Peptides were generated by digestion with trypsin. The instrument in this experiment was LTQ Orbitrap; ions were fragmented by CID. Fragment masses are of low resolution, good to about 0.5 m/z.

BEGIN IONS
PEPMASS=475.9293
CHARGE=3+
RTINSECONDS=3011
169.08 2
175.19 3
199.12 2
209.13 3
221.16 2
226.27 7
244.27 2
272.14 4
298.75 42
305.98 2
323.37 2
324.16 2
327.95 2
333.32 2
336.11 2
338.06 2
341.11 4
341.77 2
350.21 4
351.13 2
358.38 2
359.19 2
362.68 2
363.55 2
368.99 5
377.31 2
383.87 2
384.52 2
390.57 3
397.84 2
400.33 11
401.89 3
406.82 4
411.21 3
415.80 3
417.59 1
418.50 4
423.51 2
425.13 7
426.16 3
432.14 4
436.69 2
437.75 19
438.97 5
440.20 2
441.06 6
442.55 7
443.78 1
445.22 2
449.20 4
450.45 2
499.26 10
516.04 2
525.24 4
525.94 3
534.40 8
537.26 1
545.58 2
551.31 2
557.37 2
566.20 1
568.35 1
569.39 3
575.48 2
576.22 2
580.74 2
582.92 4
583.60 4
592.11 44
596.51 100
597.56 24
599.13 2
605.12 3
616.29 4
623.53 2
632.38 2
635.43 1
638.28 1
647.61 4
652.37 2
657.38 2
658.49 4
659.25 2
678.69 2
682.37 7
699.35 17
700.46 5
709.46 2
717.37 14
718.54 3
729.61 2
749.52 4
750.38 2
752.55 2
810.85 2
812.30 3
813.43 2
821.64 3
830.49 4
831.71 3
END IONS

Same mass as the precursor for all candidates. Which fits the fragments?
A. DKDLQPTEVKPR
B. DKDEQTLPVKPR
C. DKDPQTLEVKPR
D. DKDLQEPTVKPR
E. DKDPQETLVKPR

B. For the b and y ions, the match counts are 9 for A, 16 for B, 8 for C, 9 for D and 8 for E.

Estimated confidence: confident
Peak identities:
175.19: y1+
272.14: y2+
400.33: y3+
499.26: y4+
596.51: y5+
298.75: y5++
709.46: y6+
592.11: y10++
437.75: y11+++
244.27: b2+
616.29: b5+
717.37: b6+
830.49: b7+
699.35: b6-H2O+
597.56: y5+ 13C
700.46: b6-H2O+ 13C
718.54: b6+ 13C